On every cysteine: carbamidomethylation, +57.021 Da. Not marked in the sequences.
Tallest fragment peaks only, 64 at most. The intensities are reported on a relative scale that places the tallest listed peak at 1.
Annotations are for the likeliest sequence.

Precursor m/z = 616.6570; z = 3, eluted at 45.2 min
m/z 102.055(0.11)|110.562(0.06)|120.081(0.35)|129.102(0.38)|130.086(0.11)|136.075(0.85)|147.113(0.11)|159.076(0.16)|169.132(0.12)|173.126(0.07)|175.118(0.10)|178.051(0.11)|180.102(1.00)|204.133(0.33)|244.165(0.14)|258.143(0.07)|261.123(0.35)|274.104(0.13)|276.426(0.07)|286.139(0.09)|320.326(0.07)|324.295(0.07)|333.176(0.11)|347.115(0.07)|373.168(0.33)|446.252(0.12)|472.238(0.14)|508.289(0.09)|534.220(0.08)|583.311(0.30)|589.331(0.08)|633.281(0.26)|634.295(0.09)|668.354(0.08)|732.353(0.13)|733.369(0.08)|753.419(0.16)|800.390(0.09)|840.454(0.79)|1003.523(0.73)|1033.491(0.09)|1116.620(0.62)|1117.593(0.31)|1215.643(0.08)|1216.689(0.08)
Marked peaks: 147.11 is y(1) +K; 204.13 is y(2) +G; 333.18 is y(3) +E; 446.25 is y(4) +L; 583.31 is y(5) +H; 753.42 is y(7) +GL; 840.45 is y(8) +S; 1003.52 is y(9) +Y; 1116.62 is y(10) +L; 1215.64 is y(11) +V; 261.12 is b(2) +LM(+15.99); 534.22 is b(5) +SAD; 633.28 is b(6) +V; 732.35 is b(7) +V; 129.10 is y(1)-18; 130.09 is y(1)-17; 668.35 is b(7)-64; 159.08 is internal SA; 258.14 is internal SGL; 286.14 is internal ADV; 373.17 is internal SADV; 102.06 is imm E; 136.08 is imm Y
Best candidate: LM(+15.99)SADVVLYSGLHLEGK, probability 0.99
Monoisotopic mass: 1846.9499 Da | Error: -0.4 ppm | Matched intensity: 65% | Backbone bonds with an ion: 12 of 16 | Taxon: Bacillus subtilis

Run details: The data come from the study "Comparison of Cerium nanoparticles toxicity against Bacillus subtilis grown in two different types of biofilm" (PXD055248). Species: Bacillus subtilis. Recorded for this sample: strain: NCIB3610. Proteolysis: trypsin. The data come from Q Exactive.